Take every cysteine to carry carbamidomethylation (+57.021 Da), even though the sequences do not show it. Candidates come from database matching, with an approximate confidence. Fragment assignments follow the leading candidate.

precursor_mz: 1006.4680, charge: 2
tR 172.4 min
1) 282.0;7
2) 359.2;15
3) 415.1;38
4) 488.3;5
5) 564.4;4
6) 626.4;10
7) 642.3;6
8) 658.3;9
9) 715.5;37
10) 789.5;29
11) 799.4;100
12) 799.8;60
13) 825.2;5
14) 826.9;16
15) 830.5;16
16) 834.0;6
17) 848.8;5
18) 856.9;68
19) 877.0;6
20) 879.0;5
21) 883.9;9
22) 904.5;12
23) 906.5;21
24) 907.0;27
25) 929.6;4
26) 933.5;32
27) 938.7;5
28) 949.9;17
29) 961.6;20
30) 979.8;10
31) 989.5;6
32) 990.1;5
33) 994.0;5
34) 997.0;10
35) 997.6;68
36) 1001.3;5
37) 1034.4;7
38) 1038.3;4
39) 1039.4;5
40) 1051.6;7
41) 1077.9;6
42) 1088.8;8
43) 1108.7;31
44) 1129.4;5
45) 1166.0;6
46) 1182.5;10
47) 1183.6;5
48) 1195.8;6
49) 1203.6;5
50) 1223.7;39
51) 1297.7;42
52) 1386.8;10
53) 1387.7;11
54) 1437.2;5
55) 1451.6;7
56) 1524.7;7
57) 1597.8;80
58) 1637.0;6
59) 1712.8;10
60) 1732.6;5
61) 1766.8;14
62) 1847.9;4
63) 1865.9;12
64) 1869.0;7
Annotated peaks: 359.2 = y(3) | 488.3 = y(4) | 715.5 = y(6) | 830.5 = y(7) | 961.6 = y(8) | 1108.7 = y(9) | 1223.7 = y(10) | 1386.8 = y(11) | 799.8 = y(13) 2+ | 1712.8 = y(14) | 856.9 = y(14) 2+ | 906.5 = y(15) 2+ | 949.9 = y(16) 2+ | 626.4 = b(6) | 789.5 = b(7) | 904.5 = b(8) | 1051.6 = b(9) | 1182.5 = b(10) | 1297.7 = b(11) | 1524.7 = b(13) | 1766.8 = b(15) | 1865.9 = b(16) | 1034.4 = b(9)-NH3 | 1847.9 = b(16)-H2O | 997.6 = p-H2O 2+ | 1183.6 = b(10) 13C | 1387.7 = y(11) 13C
Best match: ISVNPDYDFMDNLELVK
Certainty: near certain
Calculated monoisotopic mass: 2010.9608 Da
Share of listed intensity explained: 55%
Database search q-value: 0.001
From protein: Serine/threonine protein kinase (prkA, A0A5K7Z8K1)
Precursor neutral mass: 2010.921 Da
Residues the ladder does not order: P5-D6, N12-L13

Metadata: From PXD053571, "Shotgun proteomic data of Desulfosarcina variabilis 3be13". This sample is of Desulfosarcina variabilis str. Montpellier origin. Sample details: strain: 3be13; material: cell pellet. The peptides result from digestion with trypsin. The mass spectrometer was Bruker Daltonics amaZon series. Low-resolution MS/MS; allow 0.5 m/z on fragment masses.